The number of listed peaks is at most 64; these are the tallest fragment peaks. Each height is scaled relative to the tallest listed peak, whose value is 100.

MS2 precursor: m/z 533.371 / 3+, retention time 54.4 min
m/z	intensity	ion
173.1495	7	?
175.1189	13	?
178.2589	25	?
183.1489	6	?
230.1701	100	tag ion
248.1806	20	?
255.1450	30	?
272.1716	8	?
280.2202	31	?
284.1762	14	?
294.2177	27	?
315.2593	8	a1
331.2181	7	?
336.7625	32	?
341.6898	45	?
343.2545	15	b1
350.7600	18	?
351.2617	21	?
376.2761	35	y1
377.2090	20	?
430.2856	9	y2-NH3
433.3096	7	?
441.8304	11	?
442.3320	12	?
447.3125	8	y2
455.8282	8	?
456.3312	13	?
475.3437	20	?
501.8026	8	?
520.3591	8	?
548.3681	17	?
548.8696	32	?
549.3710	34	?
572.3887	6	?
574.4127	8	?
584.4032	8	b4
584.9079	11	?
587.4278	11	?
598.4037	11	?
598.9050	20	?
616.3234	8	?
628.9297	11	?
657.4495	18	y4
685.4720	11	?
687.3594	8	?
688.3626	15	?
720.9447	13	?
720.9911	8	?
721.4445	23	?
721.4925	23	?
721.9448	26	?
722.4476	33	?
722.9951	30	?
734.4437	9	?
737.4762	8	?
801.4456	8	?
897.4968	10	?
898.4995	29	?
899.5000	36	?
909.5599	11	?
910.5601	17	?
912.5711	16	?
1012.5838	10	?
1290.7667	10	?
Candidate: [+229.1629]-LLGAK[+229.1629]PLAK[+229.1629]
Estimated confidence: 90%
Modifications: a TMT 6/10/11-plex tag on the N-terminus, a TMT 6/10/11-plex tag on K5 and a TMT 6/10/11-plex tag on K9 | Theoretical neutral mass: 1597.0899 Da | Explained intensity: 18% | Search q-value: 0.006 | Measured neutral mass: 1597.091 Da | Order taken from the database: L2-A4, P6-L7

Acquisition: Sample: Cricetulus griseus. RIPA lysis, DTT/iodoacetamide, SP3 cleanup, on-bead trypsin digestion, TMT10plex labelling, pooling, basic reversed-phase fractionation into 24 fractions; nanoLC C18 90 min gradient, Orbitrap Fusion Lumos, data-dependent top-15 HCD MS2. Recorded for this sample: tmt channels: CHO-K1-IgG cells, CHL-YN-IgG cells, lung tissue (triplicates); fraction: 23. The enzyme used for digestion was trypsin. Fragment spectra were generated by HCD and measured on Orbitrap Fusion Lumos.